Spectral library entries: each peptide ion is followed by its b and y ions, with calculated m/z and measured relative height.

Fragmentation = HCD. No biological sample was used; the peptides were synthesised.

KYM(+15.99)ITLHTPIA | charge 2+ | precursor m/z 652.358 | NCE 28
m/z 203.139, rel_int 5, ann y2 | m/z 292.166, rel_int 5, ann b2 | m/z 300.192, rel_int 100, ann y3 | m/z 401.239, rel_int 18, ann y4 | m/z 439.201, rel_int 4, ann b3
m/z 452.241, rel_int 10, ann b7^2+ | m/z 502.765, rel_int 26, ann b8^2+ | m/z 538.298, rel_int 4, ann y5 | m/z 551.292, rel_int 10, ann b9^2+ | m/z 552.285, rel_int 4, ann b4
m/z 588.310, rel_int 3, ann y10^2+ | m/z 607.834, rel_int 51, ann b10^2+ | m/z 651.382, rel_int 3, ann y6 | m/z 653.333, rel_int 3, ann b5 | m/z 752.430, rel_int 3, ann y7
m/z 766.417, rel_int 6, ann b6 | m/z 865.514, rel_int 3, ann y8 | m/z 903.476, rel_int 16, ann b7 | m/z 1004.523, rel_int 55, ann b8 | m/z 1012.550, rel_int 4, ann y9
m/z 1175.613, rel_int 4, ann y10

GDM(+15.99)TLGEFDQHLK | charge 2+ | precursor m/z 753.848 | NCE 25
m/z 147.113, rel_int 6, ann y1 | m/z 260.197, rel_int 7, ann y2 | m/z 320.091, rel_int 12, ann b3 | m/z 397.256, rel_int 7, ann y3 | m/z 421.139, rel_int 17, ann b4
m/z 525.314, rel_int 7, ann y4 | m/z 534.223, rel_int 11, ann b5 | m/z 591.244, rel_int 2, ann b6 | m/z 594.306, rel_int 2, ann y10^2+ | m/z 640.341, rel_int 9, ann y5
m/z 667.824, rel_int 23, ann y11^2+ | m/z 720.287, rel_int 2, ann b7 | m/z 725.338, rel_int 7, ann y12^2+ | m/z 787.410, rel_int 20, ann y6 | m/z 916.452, rel_int 13, ann y7
m/z 973.474, rel_int 100, ann y8 | m/z 1086.558, rel_int 29, ann y9 | m/z 1187.605, rel_int 18, ann y10 | m/z 1247.500, rel_int 4, ann b11 | m/z 1360.584, rel_int 7, ann b12

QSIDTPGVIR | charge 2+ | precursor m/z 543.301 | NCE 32
m/z 175.119, rel_int 26, ann y1 | m/z 216.098, rel_int 11, ann b2 | m/z 271.176, rel_int 12, ann y5^2+ | m/z 288.203, rel_int 7, ann y2 | m/z 321.700, rel_int 2, ann y6^2+
m/z 329.182, rel_int 2, ann b3 | m/z 387.271, rel_int 2, ann y3 | m/z 444.293, rel_int 11, ann y4 | m/z 541.346, rel_int 100, ann y5 | m/z 642.393, rel_int 51, ann y6
m/z 757.420, rel_int 56, ann y7 | m/z 870.504, rel_int 30, ann y8 | m/z 957.536, rel_int 15, ann y9

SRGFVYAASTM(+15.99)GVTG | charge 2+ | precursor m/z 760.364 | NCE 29
m/z 177.087, rel_int 56, ann y2 | m/z 244.140, rel_int 3, ann b2 | m/z 333.177, rel_int 3, ann y4 | m/z 391.203, rel_int 6, ann b7^2+ | m/z 426.722, rel_int 15, ann b8^2+
m/z 448.230, rel_int 8, ann b4 | m/z 480.212, rel_int 5, ann y5 | m/z 547.299, rel_int 41, ann b5 | m/z 581.260, rel_int 5, ann y6 | m/z 594.279, rel_int 8, ann b11^2+
m/z 622.790, rel_int 24, ann b12^2+ | m/z 668.292, rel_int 4, ann y7 | m/z 710.362, rel_int 40, ann b6 | m/z 722.848, rel_int 19, ann b14^2+ | m/z 739.329, rel_int 4, ann y8
m/z 781.399, rel_int 56, ann b7 | m/z 852.436, rel_int 100, ann b8 | m/z 939.468, rel_int 35, ann b9 | m/z 1040.516, rel_int 33, ann b10 | m/z 1187.551, rel_int 29, ann b11
m/z 1244.573, rel_int 42, ann b12 | m/z 1343.641, rel_int 25, ann b13

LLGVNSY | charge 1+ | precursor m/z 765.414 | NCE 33
m/z 182.081, rel_int 5, ann y1 | m/z 227.175, rel_int 53, ann b2 | m/z 269.113, rel_int 18, ann y2 | m/z 284.197, rel_int 100, ann b3 | m/z 383.156, rel_int 18, ann y3
m/z 383.265, rel_int 10, ann b4 | m/z 482.225, rel_int 2, ann y4 | m/z 497.308, rel_int 6, ann b5 | m/z 539.246, rel_int 3, ann y5 | m/z 584.340, rel_int 6, ann b6
m/z 652.330, rel_int 3, ann y6

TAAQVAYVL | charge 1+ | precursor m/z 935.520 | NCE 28
m/z 173.092, rel_int 21, ann b2 | m/z 231.170, rel_int 4, ann y2 | m/z 244.129, rel_int 16, ann b3 | m/z 372.188, rel_int 87, ann b4 | m/z 394.234, rel_int 3, ann y3
m/z 465.271, rel_int 2, ann y4 | m/z 471.256, rel_int 75, ann b5 | m/z 542.293, rel_int 86, ann b6 | m/z 564.339, rel_int 2, ann y5 | m/z 692.398, rel_int 3, ann y6
m/z 705.357, rel_int 100, ann b7 | m/z 804.425, rel_int 39, ann b8

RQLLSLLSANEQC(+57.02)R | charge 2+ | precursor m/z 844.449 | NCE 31
m/z 175.119, rel_int 100, ann y1 | m/z 285.167, rel_int 15, ann b2 | m/z 398.251, rel_int 10, ann b3 | m/z 463.208, rel_int 93, ann y3 | m/z 511.335, rel_int 33, ann b4
m/z 598.367, rel_int 16, ann b5 | m/z 711.451, rel_int 37, ann b6 | m/z 777.331, rel_int 30, ann y6 | m/z 824.535, rel_int 75, ann b7 | m/z 864.363, rel_int 62, ann y7
m/z 911.567, rel_int 34, ann b8 | m/z 977.447, rel_int 46, ann y8 | m/z 982.604, rel_int 34, ann b9 | m/z 1090.531, rel_int 36, ann y9 | m/z 1177.563, rel_int 44, ann y10
m/z 1225.690, rel_int 82, ann b11 | m/z 1353.749, rel_int 18, ann b12 | m/z 1403.731, rel_int 34, ann y12 | m/z 1513.779, rel_int 31, ann b13 | m/z 1531.790, rel_int 64, ann y13

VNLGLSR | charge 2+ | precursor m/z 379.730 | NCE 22
m/z 175.119, rel_int 3, ann y1 | m/z 214.119, rel_int 88, ann b2 | m/z 262.151, rel_int 18, ann y2 | m/z 273.174, rel_int 5, ann y5^2+ | m/z 327.203, rel_int 11, ann b3
m/z 330.195, rel_int 4, ann y6^2+ | m/z 375.235, rel_int 25, ann y3 | m/z 384.224, rel_int 1, ann b4 | m/z 432.257, rel_int 94, ann y4 | m/z 545.341, rel_int 100, ann y5
m/z 659.383, rel_int 41, ann y6

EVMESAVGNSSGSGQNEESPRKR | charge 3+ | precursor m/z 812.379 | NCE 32
m/z 175.119, rel_int 15, ann y1 | m/z 229.118, rel_int 26, ann b2 | m/z 360.159, rel_int 6, ann b3 | m/z 647.271, rel_int 6, ann b6 | m/z 672.834, rel_int 6, ann y12^2+
m/z 716.350, rel_int 9, ann y13^2+ | m/z 759.866, rel_int 9, ann y14^2+ | m/z 816.888, rel_int 21, ann y15^2+ | m/z 845.399, rel_int 100, ann y16^2+ | m/z 894.933, rel_int 53, ann y17^2+
m/z 930.451, rel_int 34, ann y18^2+ | m/z 973.967, rel_int 62, ann y19^2+ | m/z 1038.489, rel_int 47, ann y20^2+ | m/z 1104.009, rel_int 36, ann y21^2+